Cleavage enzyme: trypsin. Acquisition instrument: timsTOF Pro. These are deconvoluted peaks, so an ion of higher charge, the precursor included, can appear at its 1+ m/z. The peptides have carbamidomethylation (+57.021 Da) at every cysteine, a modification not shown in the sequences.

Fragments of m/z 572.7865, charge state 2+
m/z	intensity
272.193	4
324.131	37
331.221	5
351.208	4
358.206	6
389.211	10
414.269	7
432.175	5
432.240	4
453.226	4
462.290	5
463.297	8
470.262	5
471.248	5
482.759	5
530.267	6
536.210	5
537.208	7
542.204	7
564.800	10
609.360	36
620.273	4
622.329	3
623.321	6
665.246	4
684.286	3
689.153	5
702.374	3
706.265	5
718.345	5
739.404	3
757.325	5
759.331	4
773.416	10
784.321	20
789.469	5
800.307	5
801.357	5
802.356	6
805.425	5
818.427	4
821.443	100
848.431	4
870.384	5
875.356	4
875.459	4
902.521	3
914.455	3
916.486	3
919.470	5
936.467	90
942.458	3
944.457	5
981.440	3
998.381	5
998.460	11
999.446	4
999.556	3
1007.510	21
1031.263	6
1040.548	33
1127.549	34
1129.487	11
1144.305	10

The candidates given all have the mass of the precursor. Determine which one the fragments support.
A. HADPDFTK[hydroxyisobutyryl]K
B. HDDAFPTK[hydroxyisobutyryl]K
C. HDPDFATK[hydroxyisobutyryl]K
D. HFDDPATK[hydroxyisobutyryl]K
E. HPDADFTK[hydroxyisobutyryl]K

Answer: A

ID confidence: 0.85
Interpreted peaks: {"b3": 324.13, "y3": 462.29, "b5": 536.21, "y4": 609.36, "b7": 784.32, "y6": 821.44, "y7": 936.47, "b8-NH3": 981.44, "b8": 998.46, "y8": 1007.51}